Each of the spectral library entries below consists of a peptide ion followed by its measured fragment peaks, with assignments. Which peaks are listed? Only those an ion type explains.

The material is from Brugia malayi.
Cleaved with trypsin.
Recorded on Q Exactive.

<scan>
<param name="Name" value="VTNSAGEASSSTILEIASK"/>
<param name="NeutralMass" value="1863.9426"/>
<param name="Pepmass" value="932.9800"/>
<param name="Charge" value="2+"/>
<x>102.06 129.07 129.10 130.09 147.11 159.08 173.13 183.11 184.07 187.07 197.13 198.09 201.12 202.08 215.14 216.10 216.13 234.14 243.13 258.11 273.12 285.12 297.15 303.13 305.18 315.17 329.15 330.14 345.14 384.19 402.20 418.26 455.22 473.23 547.31 659.30 660.39 713.31 773.47 832.91 874.52 923.97 961.55 1048.59 1135.62 1206.66 1335.69 1392.72 1463.75 1550.78</x>
<i>170 179 260 141 203 243 371 330 208 211 148 168 387 406 197 427 186 677 460 512 173 436 268 222 742 145 198 146 214 212 310 608 250 176 348 175 582 142 232 148 171 334 152 472 800 879 212 1000 291 196</i>
<assignment>"immonium E" "int(AG)" "y1-H2O" "y1-NH3" "y1" "int(SA)" "a2" "b2-H2O" "int(NS-H2O)" "int(GE)" "int(TI-H2O)" "int(TN-H2O)" "b2" "int(NS)" "int(TI)" "int(TN)" "y2-H2O" "y2" "int(LE)" "int(AGE)" "int(NSA)" "int(TNS-H2O)" "b3-H2O" "int(TNS)" "y3" "b3" "int(AGEA)" "int(NSAG)" "int(SAGE)" "b4-H2O" "b4" "y4" "b5-H2O" "b5" "y5" "b7" "y6" "b8-NH3" "y7" "y17²⁺" "y8" "precursor-H2O²⁺" "y9" "y10" "y11" "y12" "y13" "y14" "y15" "y16"</assignment>
</scan>
Estimated confidence: near certain

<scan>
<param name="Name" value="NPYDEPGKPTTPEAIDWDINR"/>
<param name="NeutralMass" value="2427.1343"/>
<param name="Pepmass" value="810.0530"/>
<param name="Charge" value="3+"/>
<x>102.06 136.08 155.08 159.09 171.11 175.12 181.10 184.11 186.12 195.08 199.11 212.10 227.10 233.13 261.12 272.13 279.10 282.14 283.18 289.16 298.14 300.15 302.11 358.14 375.17 376.15 402.24 417.14 473.17 490.19 505.19 517.27 526.25 582.32 602.21 614.80 619.23 703.35 749.34 764.37 772.03 804.05 818.38 905.46 905.96 931.46 1002.50 1027.49 1109.02 1200.55 1228.59 1527.74</x>
<i>147 808 197 171 134 523 285 242 544 241 474 200 540 329 135 151 167 241 783 169 436 134 181 317 241 307 689 143 145 210 186 226 133 262 134 366 243 1000 167 151 239 209 739 366 646 411 421 319 170 152 719 418</i>
<assignment>"immonium E" "immonium Y" "int(PG)" "immonium W" "int(PT-CO)" "y1" "int(PT-H2O)" "a2" "int(GK)" "b2-NH3" "int(PT)" "b2" "int(EP)" "int(PY-CO)" "int(PY)" "y2-NH3" "int(YD)" "int(PTT-H2O)" "int(PGK)" "y2" "int(PEA)" "int(PTT)" "int(DW)" "b3-NH3" "b3" "int(PYD)" "y3" "int(DWD)" "b4-NH3" "b4" "int(PYDE)" "y4" "int(PTTPE)" "int(PGKPTT)" "b5-NH3" "y10²⁺" "b5" "y5" "b14²⁺" "y13²⁺" "y20³⁺" "precursor-H2O³⁺" "y6" "y16²⁺" "y16²⁺ 13C" "y7" "y8" "y18²⁺" "y19²⁺" "b11" "y10" "y13"</assignment>
</scan>
Estimated confidence: near certain

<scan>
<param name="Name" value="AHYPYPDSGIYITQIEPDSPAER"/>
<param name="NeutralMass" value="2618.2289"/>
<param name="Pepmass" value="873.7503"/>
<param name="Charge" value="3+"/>
<x>101.07 102.06 110.07 136.08 158.09 169.10 175.12 181.11 185.09 197.13 209.10 213.09 215.14 230.11 233.13 261.12 282.11 298.14 300.12 343.20 357.14 372.16 386.18 424.19 455.22 470.22 472.25 551.25 559.28 632.28 633.28 674.31 689.32 754.34 771.36 803.88 860.41 882.39 900.40 988.41 1013.48 1101.49 1141.54 1242.58 1243.59 1264.56 1377.63</x>
<i>89 64 188 986 56 93 319 77 74 56 601 165 64 183 127 131 84 72 180 82 113 324 183 73 107 146 189 77 727 157 189 71 70 65 1000 124 138 68 514 165 308 283 109 101 103 226 156</i>
<assignment>"immonium Q" "immonium E" "immonium H" "immonium Y" "y1-NH3" "int(PA)" "y1" "a2" "int(SP)" "int(IT-H2O)" "b2" "int(PD)" "int(IT)" "int(TQ)" "int(YP-CO)" "int(YP)" "int(PDS-H2O)" "int(PAE)" "int(PDS)" "int(ITQ)" "int(PDSG)" "b3" "y7²⁺" "int(YPY)" "y4-NH3" "int(PDSGI)" "y4" "b10²⁺" "y5" "b5" "int(PDSGIY)" "y6" "b12²⁺" "y7-NH3" "y7" "b14²⁺" "b15²⁺" "y8-H2O" "y8" "b9" "y9" "b10" "y10" "y11" "y11 13C" "b11" "b12"</assignment>
</scan>
Estimated confidence: near certain

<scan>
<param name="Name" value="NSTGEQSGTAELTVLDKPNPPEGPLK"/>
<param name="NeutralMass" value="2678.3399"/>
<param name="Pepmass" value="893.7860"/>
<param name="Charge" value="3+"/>
<x>101.07 102.05 129.10 130.09 147.11 155.08 159.08 173.13 174.09 187.07 201.09 201.12 202.08 212.10 215.14 244.13 258.11 284.12 285.12 288.12 303.13 315.13 324.15 342.14 357.25 381.17 414.27 640.36 737.42 826.75 827.09 855.77 888.11 948.51 988.54 1032.05 1076.60 1096.08 1189.11 1191.62 1239.62 1304.71 1403.78 1504.83</x>
<i>166 227 347 98 129 147 176 85 192 150 110 90 366 177 106 84 114 87 131 145 90 108 130 134 94 85 391 220 1000 147 345 114 161 385 248 389 130 243 363 164 132 145 98 112</i>
<assignment>"immonium Q" "immonium E" "y1-H2O" "y1-NH3" "y1" "int(GP)" "int(TG)" "int(TV-CO)" "a2" "int(GE)" "int(AE)" "int(TV)" "b2" "int(PN)" "int(LT)" "int(DK)" "int(EQ)" "int(PEG)" "b3-H2O" "int(TGE)" "b3" "int(GEQ)" "int(PPE)" "b4-H2O" "y3" "int(PPEG)" "y4" "y6" "y7" "y24³⁺" "y24³⁺ 13C" "y25³⁺" "precursor-NH3³⁺" "y9" "y19²⁺" "y20²⁺" "y10" "y21²⁺" "y23²⁺" "y11" "y24²⁺" "y12" "y13" "y14"</assignment>
</scan>
Estimated confidence: near certain

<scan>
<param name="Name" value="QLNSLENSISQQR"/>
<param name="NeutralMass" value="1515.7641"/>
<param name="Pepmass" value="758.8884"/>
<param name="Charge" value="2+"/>
<x>101.07 158.09 175.12 214.15 224.14 225.12 242.15 286.15 303.18 315.17 331.12 339.16 426.20 431.23 518.27 631.35 718.38 832.42 961.47 1074.55 1075.55 1275.62</x>
<i>616 205 722 1000 487 411 572 220 188 188 250 217 485 198 675 286 334 498 812 243 324 424</i>
<assignment>"a1" "y1-NH3" "y1" "a2" "b2-H2O" "b2-NH3" "b2" "y2-NH3" "y2" "int(LNS)" "int(ENS)" "b3-NH3" "b4-NH3" "y3" "y4" "y5" "y6" "y7" "y8" "y9" "y9 13C" "y11"</assignment>
</scan>
Estimated confidence: near certain